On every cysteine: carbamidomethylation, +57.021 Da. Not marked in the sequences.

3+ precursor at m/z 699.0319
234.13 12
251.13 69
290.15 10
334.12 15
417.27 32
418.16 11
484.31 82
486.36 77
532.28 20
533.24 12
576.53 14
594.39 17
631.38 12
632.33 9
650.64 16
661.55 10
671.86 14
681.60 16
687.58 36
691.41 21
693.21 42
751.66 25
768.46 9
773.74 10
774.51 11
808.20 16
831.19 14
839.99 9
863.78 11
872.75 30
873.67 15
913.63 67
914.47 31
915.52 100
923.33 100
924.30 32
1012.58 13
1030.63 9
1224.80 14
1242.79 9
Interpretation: LHTELGFPTVTMHVN[Deamidated]NRK 0.80 or LHTELGFPTVTMHVNN[Deamidated]RK 0.10
Annotated peaks, assuming the first: 417.27 = y3, 532.28 = y4, 631.38 = y5, 768.46 = y6, 751.66 = y13(2+), 808.20 = y14(2+), 872.75 = y15(2+), 923.33 = y16(2+), 661.55 = y17(3+), 251.13 = b2, 594.39 = b5, 839.99 = b15(2+), 650.64 = b17(3+), 334.12 = b3-H2O, 831.19 = b15-H2O(2+), 693.21 = parent-H2O(3+), 418.16 = y3+i

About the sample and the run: The sample was obtained from Cutibacterium granulosum DSM 20700. The sample was digested using trypsin. For these measurements the instrument was Orbitrap Fusion Lumos and fragmentation was done by CID. Fragment tolerance: 0.5 m/z.